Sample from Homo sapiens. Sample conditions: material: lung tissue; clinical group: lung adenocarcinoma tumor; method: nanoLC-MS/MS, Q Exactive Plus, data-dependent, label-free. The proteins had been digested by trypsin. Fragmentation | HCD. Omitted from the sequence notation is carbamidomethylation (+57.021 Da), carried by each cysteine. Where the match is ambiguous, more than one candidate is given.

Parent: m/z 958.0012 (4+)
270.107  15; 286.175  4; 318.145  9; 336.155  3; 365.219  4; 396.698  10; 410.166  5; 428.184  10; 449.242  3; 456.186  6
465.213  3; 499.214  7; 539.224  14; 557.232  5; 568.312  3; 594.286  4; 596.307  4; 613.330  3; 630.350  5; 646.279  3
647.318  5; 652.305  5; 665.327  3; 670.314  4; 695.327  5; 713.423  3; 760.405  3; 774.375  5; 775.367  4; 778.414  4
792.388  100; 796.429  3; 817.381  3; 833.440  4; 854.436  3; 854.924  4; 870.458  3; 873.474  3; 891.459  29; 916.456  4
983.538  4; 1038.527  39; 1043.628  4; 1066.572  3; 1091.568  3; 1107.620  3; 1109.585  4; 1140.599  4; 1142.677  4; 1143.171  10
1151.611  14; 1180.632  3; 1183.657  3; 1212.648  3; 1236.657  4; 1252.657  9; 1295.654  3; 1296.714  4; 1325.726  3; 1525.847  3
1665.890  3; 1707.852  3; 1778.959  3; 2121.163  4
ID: FSTFLSLLEAADLKELLTQPGDWTLFVPTNDAFK with an M+1 precursor
Est. probability: 0.90
Modified residues: none
Calculated mass: 3826.9709 Da
Intensity explained: 72%
Organism: Homo sapiens
Residues whose order the peaks leave open: F1-T3, F4-L5, S6-L7, L8-A10, L13-E15, L17-Q19, P20-W23, N30-D31, A32-K34
Assigned peaks: {"270.107": "internal-PGD", "318.145": "b3-H2O", "336.155": "b3", "365.219": "y3", "396.698": "y7^2+", "449.242": "internal-STFL", "456.186": "internal-PGDW", "465.213": "b4-H2O", "499.214": "internal-PTNDA", "557.232": "internal-PGDWT", "568.312": "a5", "594.286": "y5", "596.307": "b5", "646.279": "internal-PTNDAF", "665.327": "b6-H2O", "695.327": "y6", "760.405": "b14-NH3^2+", "774.375": "y7-H2O", "775.367": "y7-NH3", "778.414": "b7-H2O", "792.388": "y7", "796.429": "b7", "833.440": "b15^2+", "891.459": "y8", "1038.527": "y9", "1091.568": "b10-H2O", "1109.585": "b10", "1151.611": "y10", "1180.632": "b11", "1252.657": "y11", "1295.654": "b12", "1665.890": "b15", "1707.852": "y15", "1778.959": "b16", "2121.163": "b19"}